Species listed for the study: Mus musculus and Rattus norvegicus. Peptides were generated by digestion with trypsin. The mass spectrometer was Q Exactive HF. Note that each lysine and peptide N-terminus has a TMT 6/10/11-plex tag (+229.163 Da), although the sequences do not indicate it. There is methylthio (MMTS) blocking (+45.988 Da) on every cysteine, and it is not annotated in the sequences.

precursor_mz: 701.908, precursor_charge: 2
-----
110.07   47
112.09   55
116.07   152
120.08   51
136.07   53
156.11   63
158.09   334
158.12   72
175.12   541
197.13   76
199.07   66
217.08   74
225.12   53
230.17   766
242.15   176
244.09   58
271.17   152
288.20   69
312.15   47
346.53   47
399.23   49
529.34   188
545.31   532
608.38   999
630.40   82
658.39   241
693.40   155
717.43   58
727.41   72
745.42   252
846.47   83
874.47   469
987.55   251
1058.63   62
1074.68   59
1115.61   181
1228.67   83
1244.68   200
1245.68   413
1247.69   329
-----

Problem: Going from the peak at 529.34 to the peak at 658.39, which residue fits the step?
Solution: For a gap of 129.05, the match is glutamate (E), with residue mass 129.04.

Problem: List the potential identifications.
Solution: RLMDELQLR (fairly confident, 90%)

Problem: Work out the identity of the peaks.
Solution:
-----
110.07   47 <n/a>
112.09   55 <imm(R-NH3)>
116.07   152 <n/a>
120.08   51 <n/a>
136.07   53 <n/a>
156.11   63 <n/a>
158.09   334 <y1-NH3+>
158.12   72 <n/a>
175.12   541 <y1+>
197.13   76 <n/a>
199.07   66 <n/a>
217.08   74 <n/a>
225.12   53 <n/a>
230.17   766 <tag ion>
242.15   176 <int. LQ>
244.09   58 <n/a>
271.17   152 <y2-NH3+>
288.20   69 <y2+>
312.15   47 <n/a>
346.53   47 <n/a>
399.23   49 <y3-NH3+>
529.34   188 <y4+>
545.31   532 <n/a>
608.38   999 <n/a>
630.40   82 <b3+>
658.39   241 <y5+>
693.40   155 <precursor-NH3++>
717.43   58 <a4+>
727.41   72 <b4-H2O+>
745.42   252 <b4+>
846.47   83 <a5+>
874.47   469 <b5+>
987.55   251 <b6+>
1058.63   62 <n/a>
1074.68   59 <n/a>
1115.61   181 <b7+>
1228.67   83 <b8+>
1244.68   200 <n/a>
1245.68   413 <n/a>
1247.69   329 <n/a>
-----

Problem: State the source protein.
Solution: Rod outer segment membrane protein 1 (Rom1, P32958, Mus musculus), residues 157 to 165 (other genes whose proteins hold it: 1).

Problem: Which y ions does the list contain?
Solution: y1, y2, y4 and y5.